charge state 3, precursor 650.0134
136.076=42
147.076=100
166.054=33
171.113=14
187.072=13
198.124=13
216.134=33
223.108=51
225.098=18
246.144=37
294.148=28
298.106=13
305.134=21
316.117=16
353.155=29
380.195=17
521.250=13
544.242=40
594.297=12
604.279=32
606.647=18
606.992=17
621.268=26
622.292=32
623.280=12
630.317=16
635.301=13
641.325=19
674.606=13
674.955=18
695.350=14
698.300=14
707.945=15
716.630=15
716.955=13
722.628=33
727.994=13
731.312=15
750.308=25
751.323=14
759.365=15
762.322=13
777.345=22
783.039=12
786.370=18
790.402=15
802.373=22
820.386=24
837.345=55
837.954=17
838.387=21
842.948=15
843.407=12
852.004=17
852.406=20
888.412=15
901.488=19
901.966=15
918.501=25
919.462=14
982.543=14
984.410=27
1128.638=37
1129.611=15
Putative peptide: HSQPATPTPLQSRTSIVQ
Posterior probability: 0.90
Modifications: none; Elemental formula: C83H138N26O28; Calculated mass: 1947.0174 Da; Mass error: +0.5 ppm; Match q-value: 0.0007; Protein: PDZ and LIM domain protein 7 (PDLIM7, Q9NR12); Residues: 246-263; Stretches of unproven order: H1-S2, P4-A5, P7-T8, P9-L10, Q11-I16
Identified fragments: {"147.076": "y1", "246.144": "y2", "1128.638": "y10", "622.292": "b6", "604.279": "b6-H2O", "353.155": "b3", "918.501": "y8", "820.386": "b8", "802.373": "b8-H2O", "901.488": "b17(2+)", "225.098": "b2", "842.948": "b16-H2O(2+)", "521.250": "b5", "594.297": "a6"}

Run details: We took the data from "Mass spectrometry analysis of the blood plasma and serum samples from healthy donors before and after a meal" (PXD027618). The sample derives from Homo sapiens. Healthy donors gave serum before a meal and 3, 5, 7 and 9 h after a meal to follow how microbiota-derived (non-human) peptides in the bloodstream change over time after food intake. Serum peptidomes were searched against a combined human and human-microbiota protein database. The sample: material: blood serum; clinical group: healthy; extract: endogenous peptides (below 10 kDa ultrafiltrate, C18 desalted). No protease was used to prepare these peptides. Spectra from Q Exactive HF.